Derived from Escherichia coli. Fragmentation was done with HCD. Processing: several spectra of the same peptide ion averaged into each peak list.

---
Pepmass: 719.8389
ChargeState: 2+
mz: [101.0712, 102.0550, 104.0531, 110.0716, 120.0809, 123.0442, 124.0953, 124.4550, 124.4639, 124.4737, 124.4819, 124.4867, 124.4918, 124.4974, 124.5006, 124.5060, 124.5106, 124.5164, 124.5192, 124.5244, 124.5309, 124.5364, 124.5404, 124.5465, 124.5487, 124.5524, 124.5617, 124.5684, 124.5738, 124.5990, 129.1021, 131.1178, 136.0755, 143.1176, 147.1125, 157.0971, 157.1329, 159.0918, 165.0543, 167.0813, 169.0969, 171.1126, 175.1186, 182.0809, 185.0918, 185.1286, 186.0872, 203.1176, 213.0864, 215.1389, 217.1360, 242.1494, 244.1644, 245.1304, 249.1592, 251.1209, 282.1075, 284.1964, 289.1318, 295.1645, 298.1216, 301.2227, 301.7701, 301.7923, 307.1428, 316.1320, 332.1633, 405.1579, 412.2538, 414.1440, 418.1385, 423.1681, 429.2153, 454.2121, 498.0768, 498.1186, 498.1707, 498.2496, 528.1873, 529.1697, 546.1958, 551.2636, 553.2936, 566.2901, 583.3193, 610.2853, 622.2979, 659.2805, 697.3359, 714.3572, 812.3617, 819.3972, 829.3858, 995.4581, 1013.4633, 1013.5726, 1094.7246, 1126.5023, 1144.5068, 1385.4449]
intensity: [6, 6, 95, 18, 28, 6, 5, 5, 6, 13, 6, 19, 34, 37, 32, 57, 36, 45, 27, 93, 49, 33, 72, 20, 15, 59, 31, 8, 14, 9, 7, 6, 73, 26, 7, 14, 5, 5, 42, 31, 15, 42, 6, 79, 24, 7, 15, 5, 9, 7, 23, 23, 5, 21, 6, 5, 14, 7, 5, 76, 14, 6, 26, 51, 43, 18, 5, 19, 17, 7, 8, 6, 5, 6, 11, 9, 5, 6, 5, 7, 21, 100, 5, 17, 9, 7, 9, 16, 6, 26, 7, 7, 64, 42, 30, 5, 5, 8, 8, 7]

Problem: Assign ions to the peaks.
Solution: imm(Q) (101.0712), imm(M) (104.0531), imm(Y) (136.0755), a2 (143.1176), b2 (171.1126), y1 (182.0809), b3 (284.1964), y2 (295.1645), internal PSM-H2O (298.1216), internal PSM (316.1320), internal SML (332.1633), b4 (412.2538), internal GNMD (418.1385), internal PSML (429.2153), b6-NH3 (566.2901), b6 (583.3193), y5 (610.2853), b7-NH3 (697.3359), b7 (714.3572), b8-NH3 (812.3617), b8 (829.3858), b10-H2O (995.4581), b10 (1013.4633), b11-H2O (1126.5023), b11 (1144.5068)

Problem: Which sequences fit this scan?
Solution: {"VALQGNMDPSMLY": "high"}

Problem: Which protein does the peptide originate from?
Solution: Uroporphyrinogen decarboxylase (hemE, P29680), residues 286 to 298.

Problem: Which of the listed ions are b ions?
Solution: b2, b3, b4, b6, b7, b8, b10 and b11.